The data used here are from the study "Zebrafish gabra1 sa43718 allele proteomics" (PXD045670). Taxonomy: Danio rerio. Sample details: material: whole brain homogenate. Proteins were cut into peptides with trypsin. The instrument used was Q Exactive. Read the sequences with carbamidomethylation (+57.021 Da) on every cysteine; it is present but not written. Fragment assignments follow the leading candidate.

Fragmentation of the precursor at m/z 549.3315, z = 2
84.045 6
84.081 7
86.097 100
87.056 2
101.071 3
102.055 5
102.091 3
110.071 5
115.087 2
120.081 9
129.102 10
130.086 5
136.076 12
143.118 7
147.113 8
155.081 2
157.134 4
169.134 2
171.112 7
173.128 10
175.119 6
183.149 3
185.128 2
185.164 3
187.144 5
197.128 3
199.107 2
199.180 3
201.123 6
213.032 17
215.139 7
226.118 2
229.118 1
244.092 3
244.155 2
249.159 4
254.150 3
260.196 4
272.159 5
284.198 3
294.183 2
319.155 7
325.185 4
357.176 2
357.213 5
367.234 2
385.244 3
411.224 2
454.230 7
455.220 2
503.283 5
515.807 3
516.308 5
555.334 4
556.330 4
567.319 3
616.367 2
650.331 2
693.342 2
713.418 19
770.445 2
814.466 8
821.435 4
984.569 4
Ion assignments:
y1: 147.113
y2: 260.196
y4: 503.283
y5: 616.367
y6: 713.418
y6^2: 357.213
y7: 814.466
y9: 984.569
b2: 171.112
b3: 284.198
b4: 385.244
y1-H2O: 129.102
y1-NH3: 130.086
b4-H2O: 367.234
b8-NH3: 821.435
a2: 143.118
int. IT-CO: 187.144
int. IT-H2O: 197.128
int. TP: 199.107
int. IT: 215.139
int. NE: 244.092
int. GIT-H2O: 254.150
int. GIT: 272.159
int. PLN: 325.185
int. LNE: 357.176
int. PLNE: 454.230
Imm-E-H2O: 84.045
Imm-K-NH3: 84.081
Imm-L/I: 86.097
Imm-N: 87.056
Imm-E: 102.055
Proposed sequence: LGITPLNELK (99%)
Elemental formula: C50H88N12O15 | Calculated mass: 1096.6492 Da | Measured neutral mass: 1096.648 Da | Residues the ladder does not order: N7-E8